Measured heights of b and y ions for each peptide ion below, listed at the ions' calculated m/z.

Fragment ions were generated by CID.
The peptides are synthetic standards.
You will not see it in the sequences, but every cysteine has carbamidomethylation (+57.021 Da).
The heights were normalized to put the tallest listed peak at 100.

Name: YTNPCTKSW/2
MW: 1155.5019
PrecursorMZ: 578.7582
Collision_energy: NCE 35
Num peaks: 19
205.0972 11 y1
265.1183 19 b2
292.1292 13 y2
341.1549 1 y5++
379.1612 15 b3
389.6812 11 y6++
420.2242 8 y3
446.7027 38 y7++
476.2140 4 b4
497.2266 4 y8++
521.2719 6 y4
636.2446 2 b5
681.3025 5 y5
737.2923 5 b6
778.3552 100 y6
865.3873 14 b7
892.3982 45 y7
952.4193 25 b8
993.4459 3 y8

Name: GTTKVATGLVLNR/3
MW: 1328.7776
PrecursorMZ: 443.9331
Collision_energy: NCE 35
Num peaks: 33
159.0764 3 b2
175.1190 7 y1
201.6266 4 y3++
244.1474 5 b5++
251.1608 19 y4++
260.1241 4 b3
279.6659 1 b6++
289.1619 20 y2
307.7029 7 y5++
330.1898 6 b7++
336.2136 6 y6++
358.7005 6 b8++
386.7374 9 y7++
388.2191 6 b4
402.2459 100 y3
415.2425 55 b9++
422.2560 11 y8++
464.7767 78 b10++
471.7902 2 y9++
487.2875 3 b5
501.3144 45 y4
521.3188 19 b11++
535.8376 9 y10++
558.3246 5 b6
578.3402 4 b12++
586.3615 15 y11++
614.3984 3 y5
636.8853 5 y12++
659.3723 6 b7
671.4199 3 y6
716.3937 12 b8
829.4778 25 b9
928.5462 3 b10

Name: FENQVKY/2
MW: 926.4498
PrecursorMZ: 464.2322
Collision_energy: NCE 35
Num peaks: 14
182.0812 42 y1
277.1183 45 b2
310.1761 43 y2
326.1767 10 y5++
373.6952 7 b6++
390.6980 9 y6++
391.1612 11 b3
409.2445 19 y3
519.2198 15 b4
537.3031 8 y4
618.2882 77 b5
651.3461 100 y5
746.3832 33 b6
780.3887 12 y6

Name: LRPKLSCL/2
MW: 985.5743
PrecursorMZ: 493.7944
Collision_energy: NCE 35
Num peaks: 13
248.1737 15 b4++
270.1924 42 b2
292.1326 16 y2
348.2318 3 b6++
359.2018 1 y6++
379.1646 11 y3
428.2471 30 b7++
437.2524 100 y7++
608.4243 33 b5
695.4563 13 b6
717.3964 55 y6
855.4869 2 b7
873.4975 2 y7